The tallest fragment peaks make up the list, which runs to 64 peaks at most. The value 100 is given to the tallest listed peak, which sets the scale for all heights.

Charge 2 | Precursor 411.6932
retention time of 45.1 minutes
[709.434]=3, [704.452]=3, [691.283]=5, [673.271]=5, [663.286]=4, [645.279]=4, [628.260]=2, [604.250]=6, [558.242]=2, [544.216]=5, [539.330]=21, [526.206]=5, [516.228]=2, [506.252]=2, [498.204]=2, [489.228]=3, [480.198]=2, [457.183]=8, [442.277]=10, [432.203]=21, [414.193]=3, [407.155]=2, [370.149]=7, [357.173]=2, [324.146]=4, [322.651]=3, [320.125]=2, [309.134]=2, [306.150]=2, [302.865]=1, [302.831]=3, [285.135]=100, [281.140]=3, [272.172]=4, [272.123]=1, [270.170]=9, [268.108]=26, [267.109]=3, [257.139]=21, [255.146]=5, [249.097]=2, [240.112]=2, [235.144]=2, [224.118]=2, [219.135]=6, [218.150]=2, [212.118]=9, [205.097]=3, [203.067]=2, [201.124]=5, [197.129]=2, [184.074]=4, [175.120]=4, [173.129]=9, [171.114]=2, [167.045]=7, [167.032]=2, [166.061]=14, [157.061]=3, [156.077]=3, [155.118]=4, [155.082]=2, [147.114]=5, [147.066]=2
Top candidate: FHFGDSL [high, 90%]
PTMs: none
Elemental formula: C39H51N9O11
Calculated monoisotopic mass: 821.3708 Da
Precursor error: +1.3 ppm
Matched intensity: 47%
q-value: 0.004
Source protein: Mitochondrial-processing peptidase subunit beta (PMPCB, O75439)
Location: 258-264
Organism: Homo sapiens
Measured neutral mass: 821.372 Da
Explained peaks: 285.135 is b2, 257.139 is a2, 432.203 is b3, 457.183 is internal HFGD, 604.250 is b5, 219.135 is y2, 691.283 is b6, 201.124 is y2-H2O, 673.271 is b6-H2O, 663.286 is a6, 489.228 is b4, 414.193 is b3-H2O, 205.097 is internal FG, 203.067 is internal DS, 407.155 is internal FGDS, 320.125 is internal FGD

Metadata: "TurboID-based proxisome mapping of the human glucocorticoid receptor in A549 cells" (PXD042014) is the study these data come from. This sample is of Homo sapiens origin. The sample: strain: A549; material: cells; extract: streptavidin pull-down of biotinylated proteins. Proteins were cut into peptides with trypsin. MS2 spectra: HCD, acquired on Q Exactive HF.